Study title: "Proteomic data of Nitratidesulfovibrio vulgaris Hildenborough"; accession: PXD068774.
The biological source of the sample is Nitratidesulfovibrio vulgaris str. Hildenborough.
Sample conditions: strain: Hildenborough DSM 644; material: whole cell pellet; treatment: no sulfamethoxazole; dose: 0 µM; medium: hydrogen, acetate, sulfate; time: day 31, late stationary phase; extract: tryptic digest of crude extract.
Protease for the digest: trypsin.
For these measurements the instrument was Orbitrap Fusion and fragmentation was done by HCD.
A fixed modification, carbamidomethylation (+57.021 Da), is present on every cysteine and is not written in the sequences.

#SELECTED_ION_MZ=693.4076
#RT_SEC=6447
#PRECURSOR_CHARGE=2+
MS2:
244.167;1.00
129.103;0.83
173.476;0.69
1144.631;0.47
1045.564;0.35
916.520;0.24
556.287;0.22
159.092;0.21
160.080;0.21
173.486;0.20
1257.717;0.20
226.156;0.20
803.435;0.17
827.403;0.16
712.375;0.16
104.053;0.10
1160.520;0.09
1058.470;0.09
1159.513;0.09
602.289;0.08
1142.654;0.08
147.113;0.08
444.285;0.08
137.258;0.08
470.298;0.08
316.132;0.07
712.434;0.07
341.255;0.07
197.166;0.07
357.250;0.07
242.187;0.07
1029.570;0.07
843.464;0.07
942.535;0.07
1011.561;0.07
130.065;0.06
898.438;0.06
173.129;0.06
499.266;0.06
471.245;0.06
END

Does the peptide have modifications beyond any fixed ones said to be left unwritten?
None to report.

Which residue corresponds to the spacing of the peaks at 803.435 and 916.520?
Between the peaks lies a gap of 113.085, matching leucine or isoleucine (L/I), for which the residue mass is 113.084.

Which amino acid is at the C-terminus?
That is lysine (K).

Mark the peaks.
y1 +K at 147.113, y2 +P at 244.167, y3 +L at 357.250, y4 +S at 444.285, y7 +EMV at 803.435, y8 +L at 916.520, y9 +E at 1045.564, y10 +V at 1144.631, y11 +L at 1257.717, b2 +KL at 242.187, b3 +V at 341.255, b4 +E at 470.298, b6 +LE at 712.434, b7 +M at 843.464, b8 +V at 942.535, b9 +S at 1029.570, b10 +L at 1142.654, y1-H2O at 129.103, y2-H2O at 226.156, b9-H2O at 1011.561, internal VELE at 471.245, M immonium at 104.053

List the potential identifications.
KLVELEMVSLPK
Probability correct: 0.99
Probable second peptide in the scan: MTTVEGLWTCADGVGASGHK/3 at m/z 692.99, with y5 at 499.266, y6 at 556.287, y8 at 712.375, y9 at 827.403, y10 at 898.438, y11 at 1058.470, y12 at 1159.513